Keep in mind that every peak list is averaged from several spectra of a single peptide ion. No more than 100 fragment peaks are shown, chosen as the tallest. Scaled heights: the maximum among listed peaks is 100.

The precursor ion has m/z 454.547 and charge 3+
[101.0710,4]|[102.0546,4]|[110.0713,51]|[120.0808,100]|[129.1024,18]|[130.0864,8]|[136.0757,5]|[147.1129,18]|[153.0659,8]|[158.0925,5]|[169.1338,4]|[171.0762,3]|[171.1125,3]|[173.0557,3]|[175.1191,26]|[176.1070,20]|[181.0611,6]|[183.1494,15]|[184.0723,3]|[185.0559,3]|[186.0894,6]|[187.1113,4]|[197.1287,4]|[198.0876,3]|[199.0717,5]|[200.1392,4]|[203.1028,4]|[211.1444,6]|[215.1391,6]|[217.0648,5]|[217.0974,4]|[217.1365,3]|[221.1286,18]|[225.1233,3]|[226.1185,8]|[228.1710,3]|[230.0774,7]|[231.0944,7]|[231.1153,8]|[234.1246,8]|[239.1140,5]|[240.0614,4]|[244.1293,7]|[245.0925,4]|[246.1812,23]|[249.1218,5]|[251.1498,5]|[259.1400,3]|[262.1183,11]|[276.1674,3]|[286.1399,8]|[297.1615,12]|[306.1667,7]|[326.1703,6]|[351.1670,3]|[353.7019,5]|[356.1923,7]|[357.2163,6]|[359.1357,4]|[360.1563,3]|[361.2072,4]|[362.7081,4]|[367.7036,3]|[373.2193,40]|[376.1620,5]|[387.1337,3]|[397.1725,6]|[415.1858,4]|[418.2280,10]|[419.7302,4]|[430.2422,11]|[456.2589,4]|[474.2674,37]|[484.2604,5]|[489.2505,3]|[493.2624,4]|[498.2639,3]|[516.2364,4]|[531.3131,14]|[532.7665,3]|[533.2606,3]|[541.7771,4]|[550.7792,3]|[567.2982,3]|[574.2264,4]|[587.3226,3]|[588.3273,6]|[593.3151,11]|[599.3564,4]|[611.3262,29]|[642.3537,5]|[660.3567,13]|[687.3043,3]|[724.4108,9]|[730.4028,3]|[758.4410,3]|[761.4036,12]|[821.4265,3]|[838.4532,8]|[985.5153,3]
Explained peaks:
110.0713,imm H
120.0808,imm F
158.0925,y1-NH3
175.1191,y1
187.1113,y3 2+
198.0876,b2-CH4SO
230.0774,int. NN(deam)
234.1246,int. FN-CO
239.1140,int. HT
251.1498,int. LH
259.1400,y2-NH3
262.1183,int. FN
276.1674,y2
297.1615,y5-H2O 2+
306.1667,y5 2+
353.7019,y6-H2O 2+
356.1923,y3-NH3
362.7081,y6 2+
373.2193,y3
419.7302,y7 2+
456.2589,y4-H2O
474.2674,y4
484.2604,y8-H2O 2+
493.2624,y8 2+
541.7771,y9-H2O 2+
550.7792,y9 2+
574.2264,b5-CH4SO
593.3151,y5-H2O
611.3262,y5
687.3043,b6-CH4SO
724.4108,y6
821.4265,y7-NH3
838.4532,y7
985.5153,y8
Best hit: M(ox)NN(deam)FNLHTPTR
Estimated confidence: favoured, 65%
Alternative assignments: M(ox)N(deam)NFNLHTPTR (outside chance, 30%)
The fragments leave the site open.
From protein: NADPH-dependent aldehyde reductase YqhD (yqhD, Q46856)
Organism: Escherichia coli

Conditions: The sample is from Escherichia coli. Fragmentation method: HCD.